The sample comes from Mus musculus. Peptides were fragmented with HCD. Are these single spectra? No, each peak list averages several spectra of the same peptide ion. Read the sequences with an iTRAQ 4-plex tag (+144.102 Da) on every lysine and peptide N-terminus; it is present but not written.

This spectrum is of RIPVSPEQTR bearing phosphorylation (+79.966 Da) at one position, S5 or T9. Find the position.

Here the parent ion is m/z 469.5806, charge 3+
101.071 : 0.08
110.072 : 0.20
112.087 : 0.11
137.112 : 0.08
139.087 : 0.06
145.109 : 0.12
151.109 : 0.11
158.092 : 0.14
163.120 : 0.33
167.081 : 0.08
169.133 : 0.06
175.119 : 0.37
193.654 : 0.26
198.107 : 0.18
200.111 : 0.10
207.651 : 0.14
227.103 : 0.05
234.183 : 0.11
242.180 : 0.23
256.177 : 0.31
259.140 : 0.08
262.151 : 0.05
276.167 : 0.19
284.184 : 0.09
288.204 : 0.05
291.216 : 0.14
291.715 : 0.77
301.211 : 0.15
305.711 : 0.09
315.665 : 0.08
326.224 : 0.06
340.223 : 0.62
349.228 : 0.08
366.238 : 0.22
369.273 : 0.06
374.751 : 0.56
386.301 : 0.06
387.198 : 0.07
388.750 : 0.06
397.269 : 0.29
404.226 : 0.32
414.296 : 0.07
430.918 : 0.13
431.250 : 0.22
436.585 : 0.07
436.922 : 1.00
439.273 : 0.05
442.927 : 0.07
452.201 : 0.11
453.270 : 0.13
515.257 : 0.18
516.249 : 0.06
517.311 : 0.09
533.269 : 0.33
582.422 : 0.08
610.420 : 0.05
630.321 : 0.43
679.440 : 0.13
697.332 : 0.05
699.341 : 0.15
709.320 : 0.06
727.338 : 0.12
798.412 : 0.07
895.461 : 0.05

The assignment to S5 agrees with y3 at 404.226, y4 at 533.269 and y5 at 630.321, while the assignment to T9 does not. Site = S5; peptide = RIPVS[Phospho]PEQTR.

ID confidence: confident
Peak identities:
| m/z | ion |
|---|---|
| 175.119 | y1 |
| 276.167 | y2 |
| 404.226 | y3 |
| 533.269 | y4 |
| 630.321 | y5 |
| 315.665 | y5++ |
| 301.211 | b1 |
| 151.109 | b1++ |
| 414.296 | b2 |
| 207.651 | b2++ |
| 256.177 | b3++ |
| 610.420 | b4 |
| 305.711 | b4++ |
| 158.092 | y1-NH3 |
| 259.140 | y2-NH3 |
| 387.198 | y3-NH3 |
| 515.257 | y4-H2O |
| 699.341 | y6-H3PO4 |
| 798.412 | y7-H3PO4 |
| 895.461 | y8-H3PO4 |
| 397.269 | b2-NH3 |
| 679.440 | b5-H3PO4 |
| 340.223 | b5-H3PO4++ |
| 388.750 | b6-H3PO4++ |
| 453.270 | b7-H3PO4++ |
| 386.301 | a2 |
| 582.422 | a4 |
| 436.922 | prec-H3PO4+++ |
| 227.103 | int(PE) |
| 101.071 | Imm-Q |
| 112.087 | Imm-R-NH3 |
| 145.109 | tag ion |